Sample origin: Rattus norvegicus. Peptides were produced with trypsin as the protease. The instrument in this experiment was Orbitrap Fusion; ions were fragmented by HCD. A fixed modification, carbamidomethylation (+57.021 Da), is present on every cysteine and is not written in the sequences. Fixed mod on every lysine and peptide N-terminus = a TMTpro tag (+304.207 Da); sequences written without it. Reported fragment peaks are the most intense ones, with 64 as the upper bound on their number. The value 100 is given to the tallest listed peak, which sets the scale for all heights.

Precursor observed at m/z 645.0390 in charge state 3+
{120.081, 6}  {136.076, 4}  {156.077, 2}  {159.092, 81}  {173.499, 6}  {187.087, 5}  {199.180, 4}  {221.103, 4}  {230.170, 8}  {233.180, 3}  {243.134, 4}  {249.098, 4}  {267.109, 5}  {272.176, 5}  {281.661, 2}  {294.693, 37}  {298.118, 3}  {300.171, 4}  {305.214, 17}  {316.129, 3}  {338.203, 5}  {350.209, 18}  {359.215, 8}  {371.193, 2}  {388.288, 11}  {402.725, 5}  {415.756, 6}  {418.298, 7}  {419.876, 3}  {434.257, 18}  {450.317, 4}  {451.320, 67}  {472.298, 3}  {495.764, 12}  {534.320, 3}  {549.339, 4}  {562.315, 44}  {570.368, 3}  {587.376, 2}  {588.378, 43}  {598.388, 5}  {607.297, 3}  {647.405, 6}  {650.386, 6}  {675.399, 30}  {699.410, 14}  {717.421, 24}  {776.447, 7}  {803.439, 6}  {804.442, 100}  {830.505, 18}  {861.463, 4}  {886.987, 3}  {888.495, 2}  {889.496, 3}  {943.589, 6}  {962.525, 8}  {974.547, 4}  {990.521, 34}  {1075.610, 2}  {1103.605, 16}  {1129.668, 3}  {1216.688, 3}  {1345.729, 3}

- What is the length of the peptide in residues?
  Residue count: 10.

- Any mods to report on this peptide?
  None to report.

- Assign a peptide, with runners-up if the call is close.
  EQIEWLIEHK (confidence 99%)

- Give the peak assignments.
  159.092 [Imm-W], 243.134 [int. IE], 249.098 [int. EH-H2O], 267.109 [int. EH], 272.176 [int. WL-CO], 294.693 [y2^2+], 298.118 [int. EW-H2O], 300.171 [int. WL], 305.214 [intact tag], 316.129 [int. EW], 350.209 [y3-H2O^2+], 359.215 [y3^2+], 371.193 [int. QIE], 415.756 [y4^2+], 434.257 [b1], 451.320 [y1], 472.298 [y5^2+], 534.320 [a2], 562.315 [b2], 570.368 [y2-H2O], 588.378 [y2], 647.405 [a3], 675.399 [b3], 699.410 [y3-H2O], 717.421 [y3], 776.447 [a4], 804.442 [b4], 830.505 [y4], 943.589 [y5], 962.525 [a5], 990.521 [b5], 1075.610 [a6], 1103.605 [b6], 1129.668 [y6], 1216.688 [b7], 1345.729 [b8]

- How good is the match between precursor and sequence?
  Taking 645.0395 as the calculated m/z, the error equals -0.7 ppm.

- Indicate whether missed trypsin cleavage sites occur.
  None present.

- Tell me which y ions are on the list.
  y1, y2, y3, y4, y5 and y6.

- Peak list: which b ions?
  b1, b2, b3, b4, b5, b6, b7 and b8.